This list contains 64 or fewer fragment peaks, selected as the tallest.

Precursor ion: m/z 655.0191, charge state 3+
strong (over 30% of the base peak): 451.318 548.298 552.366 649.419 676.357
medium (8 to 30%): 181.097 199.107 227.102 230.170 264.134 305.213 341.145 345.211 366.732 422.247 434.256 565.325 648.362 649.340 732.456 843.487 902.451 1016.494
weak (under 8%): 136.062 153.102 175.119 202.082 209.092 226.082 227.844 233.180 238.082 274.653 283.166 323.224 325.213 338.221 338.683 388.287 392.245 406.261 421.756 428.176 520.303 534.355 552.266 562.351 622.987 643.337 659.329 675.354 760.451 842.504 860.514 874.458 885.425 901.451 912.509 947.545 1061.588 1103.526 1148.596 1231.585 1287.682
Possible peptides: {"[TMTpro]-ENQPENSQT[Dehydrated]PTK[TMTpro]": "strong"}
Modified residues: a TMTpro tag on the N-terminus, dehydration on T9 and a TMTpro tag on K12; Calculated monoisotopic mass: 1962.0304 Da; Mass error: +2.6 ppm; Explained intensity: 77%; Cleavages seen: 10 of 11; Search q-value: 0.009; Protein match: Cell division cycle protein 20 homolog (CDC20, Q12834)
Identified fragments:
| m/z | ion |
|---|---|
| 451.318 | y1 +K[TMTpro] |
| 552.366 | y2 +T |
| 649.419 | y3 +P |
| 325.213 | y3²⁺ |
| 732.456 | y4 +T[Dehydrated] |
| 366.732 | y4²⁺ |
| 860.514 | y5 +Q |
| 947.545 | y6 +S |
| 1061.588 | y7 +N |
| 1287.682 | y9 +PE |
| 434.256 | b1 +[TMTpro]-E |
| 548.298 | b2 +N |
| 676.357 | b3 +Q |
| 902.451 | b5 +PE |
| 1016.494 | b6 +N |
| 1103.526 | b7 +S |
| 1231.585 | b8 +Q |
| 534.355 | y2-H2O |
| 842.504 | y5-H2O |
| 843.487 | y5-NH3 |
| 421.756 | y5-H2O²⁺ |
| 422.247 | y5-NH3²⁺ |
| 659.329 | b3-NH3 |
| 885.425 | b5-NH3 |
| 406.261 | a1 |
| 520.303 | a2 |
| 648.362 | a3 |
| 874.458 | a5 |
| 649.340 | precursor-NH3³⁺ |
| 153.102 | internal-T[Dehydrated]P-CO |
| 181.097 | internal-T[Dehydrated]P |
| 199.107 | internal-PT |
| 202.082 | internal-NS |
| 209.092 | internal-PE-H2O |
| 227.102 | internal-PE |
| 341.145 | internal-PEN |
| 428.176 | internal-PENS |
| 305.213 | cleaved tag |

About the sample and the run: Origin (species): Homo sapiens. Experimental condition: method: TMTpro 18-plex, Orbitrap HCD MS2. Proteins were proteolysed with trypsin. Precursors were fragmented using HCD.